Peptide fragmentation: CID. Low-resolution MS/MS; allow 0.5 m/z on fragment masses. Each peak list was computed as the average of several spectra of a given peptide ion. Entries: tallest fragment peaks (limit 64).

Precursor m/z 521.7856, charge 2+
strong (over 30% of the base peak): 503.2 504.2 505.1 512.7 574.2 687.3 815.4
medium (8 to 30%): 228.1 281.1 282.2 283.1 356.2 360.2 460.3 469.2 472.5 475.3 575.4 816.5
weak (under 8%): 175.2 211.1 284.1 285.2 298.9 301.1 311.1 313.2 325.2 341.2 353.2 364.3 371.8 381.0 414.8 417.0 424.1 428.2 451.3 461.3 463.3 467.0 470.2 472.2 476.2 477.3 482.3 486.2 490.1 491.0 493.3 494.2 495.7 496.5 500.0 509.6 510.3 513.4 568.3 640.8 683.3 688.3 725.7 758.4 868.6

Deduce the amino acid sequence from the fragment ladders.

Precursor: m/z 521.7856; charge: 2+; neutral mass: 1041.557 Da.

For the y series, read from the C-terminus and start from water plus a proton (19.018):
y1 175.2: +156.2 = R
y3 360.2: +185.0 = a gap that could be A + N, or G + K/Q
y4 475.3: +115.1 = D
y5 574.2: +98.9 = V
y6 687.3: +113.1 = L/I
y7 758.4: +71.1 = A
y8 815.4: +57.0 = G
MH+ - last y ion: 227.2 = a gap that could be A + R, or K/Q + V, or L/I + N

b ladder (N-terminus first), start = proton (1.007):
b2 228.1: +227.1 = a gap that could be A + R, or K/Q + V, or L/I + N
b? 356.2: +128.1 = a gap that could be K/Q, or A + G
b? 469.2: +113.0 = L/I
b? 568.3: +99.1 = V
b? 683.3: +115.0 = D
The last b ion falls 341.3 short of MH+ minus water, which corresponds to residues not identified by this step

Result: {227.1}GALVD{185.0}R, incomplete where a mass is shown. Leu and Ile weigh the same, so both are written L.

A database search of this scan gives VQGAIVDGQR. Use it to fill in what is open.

- VQ: calculated 227.127, observed 227.1
- GQ: calculated 185.080, observed 185.0
The whole peptide comes to 1041.557 Da, against 1041.557 measured.

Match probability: 0.99
Fragment ions: {"175.2": "y1+", "360.2": "y3+", "475.3": "y4+", "574.2": "y5+", "687.3": "y6+", "758.4": "y7+", "815.4": "y8+", "472.5": "y9++", "228.1": "b2+", "356.2": "b4+", "469.2": "b5+", "568.3": "b6+", "683.3": "b7+", "211.1": "b2-NH3+", "451.3": "b5-H2O+", "512.7": "precursor-H2O++", "476.2": "y4+ iso1", "688.3": "y6+ iso1", "816.5": "y8+ iso1"}